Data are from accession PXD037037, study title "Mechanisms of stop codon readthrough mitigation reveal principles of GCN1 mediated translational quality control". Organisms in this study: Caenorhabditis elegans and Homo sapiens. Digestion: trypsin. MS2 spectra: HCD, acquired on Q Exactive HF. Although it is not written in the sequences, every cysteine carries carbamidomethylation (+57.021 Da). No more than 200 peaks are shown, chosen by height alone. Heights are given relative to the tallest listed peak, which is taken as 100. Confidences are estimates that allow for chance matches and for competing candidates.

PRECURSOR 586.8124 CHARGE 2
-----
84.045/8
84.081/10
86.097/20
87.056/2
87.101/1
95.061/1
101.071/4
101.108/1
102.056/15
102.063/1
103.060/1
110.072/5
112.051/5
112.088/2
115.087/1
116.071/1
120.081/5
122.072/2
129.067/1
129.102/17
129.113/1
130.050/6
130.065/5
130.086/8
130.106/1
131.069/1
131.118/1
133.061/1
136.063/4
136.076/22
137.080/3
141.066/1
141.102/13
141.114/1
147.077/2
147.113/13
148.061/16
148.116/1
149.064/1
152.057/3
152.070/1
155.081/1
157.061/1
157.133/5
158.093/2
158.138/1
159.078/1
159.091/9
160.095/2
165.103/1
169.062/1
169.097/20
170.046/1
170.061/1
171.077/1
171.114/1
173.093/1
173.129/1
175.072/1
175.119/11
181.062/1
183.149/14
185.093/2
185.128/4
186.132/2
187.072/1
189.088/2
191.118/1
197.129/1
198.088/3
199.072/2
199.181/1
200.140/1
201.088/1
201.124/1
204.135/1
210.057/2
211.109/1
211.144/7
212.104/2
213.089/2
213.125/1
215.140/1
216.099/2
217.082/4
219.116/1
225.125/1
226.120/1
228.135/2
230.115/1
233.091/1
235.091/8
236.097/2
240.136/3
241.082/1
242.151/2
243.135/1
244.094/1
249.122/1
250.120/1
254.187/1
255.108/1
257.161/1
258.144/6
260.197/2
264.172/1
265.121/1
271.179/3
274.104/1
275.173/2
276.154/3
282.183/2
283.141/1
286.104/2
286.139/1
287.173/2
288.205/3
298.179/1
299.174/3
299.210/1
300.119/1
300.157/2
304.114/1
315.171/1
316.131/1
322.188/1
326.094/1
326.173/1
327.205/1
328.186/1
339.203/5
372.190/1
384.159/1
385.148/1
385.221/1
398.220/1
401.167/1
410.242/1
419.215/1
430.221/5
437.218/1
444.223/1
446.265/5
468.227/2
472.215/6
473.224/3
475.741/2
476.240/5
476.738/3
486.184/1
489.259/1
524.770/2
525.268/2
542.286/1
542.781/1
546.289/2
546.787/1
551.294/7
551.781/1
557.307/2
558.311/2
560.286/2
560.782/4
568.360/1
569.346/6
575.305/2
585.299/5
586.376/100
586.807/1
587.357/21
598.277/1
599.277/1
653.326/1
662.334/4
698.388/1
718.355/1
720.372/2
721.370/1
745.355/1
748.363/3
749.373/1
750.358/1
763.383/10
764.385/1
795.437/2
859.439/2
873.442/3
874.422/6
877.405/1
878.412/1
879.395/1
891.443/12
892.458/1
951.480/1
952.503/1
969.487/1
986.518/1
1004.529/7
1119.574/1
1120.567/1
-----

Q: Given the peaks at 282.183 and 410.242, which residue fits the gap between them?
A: Observed 128.059, residue mass 128.059, matched to glutamine (Q).

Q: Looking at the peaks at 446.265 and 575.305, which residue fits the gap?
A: The peaks are 129.040 apart, matching glutamate (E) with residue mass 129.043.

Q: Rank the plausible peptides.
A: {"APIQTSEGLEK": "99%"}

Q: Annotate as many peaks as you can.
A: y1+ at 147.113, y2+ at 276.154, y4+ at 446.265, y5+ at 575.305, y6+ at 662.334, y7+ at 763.383, y8+ at 891.443, y9+ at 1004.529, y10++ at 551.294, b2+ at 169.097, b3+ at 282.183, b4+ at 410.242, y1-H2O+ at 129.102, y1-NH3+ at 130.086, y2-H2O+ at 258.144, y8-H2O+ at 873.442, y8-NH3+ at 874.422, y8-H2O++ at 437.218, y9-H2O+ at 986.518, y10-H2O++ at 542.286, y10-NH3++ at 542.781, b3-H2O+ at 264.172, a2+ at 141.102, a3+ at 254.187, SEG internal at 274.104, EGL internal at 300.157, PIQ internal at 339.203, imm. E-H2O at 84.045, imm. K-NH3 at 84.081, imm. L/I at 86.097, imm. Q at 101.071, imm. K at 101.108, imm. E at 102.056, imm. L/I isotope at 87.101, imm. E isotope at 103.060, y1+ isotope at 148.116, y7+ isotope at 764.385

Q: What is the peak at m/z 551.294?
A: The ion y10++ accounts for m/z 551.294: the last 10 residues (PIQTSEGLEK), charge 2+.

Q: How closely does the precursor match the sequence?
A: m/z (calc) = 586.8115; error = +1.5 ppm.

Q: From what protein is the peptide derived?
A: Mannosyl-oligosaccharide 1,2-alpha-mannosidase mans-2 (mans-2, Q18788, Caenorhabditis elegans), residues 112 to 122.

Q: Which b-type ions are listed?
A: b2, b3 and b4.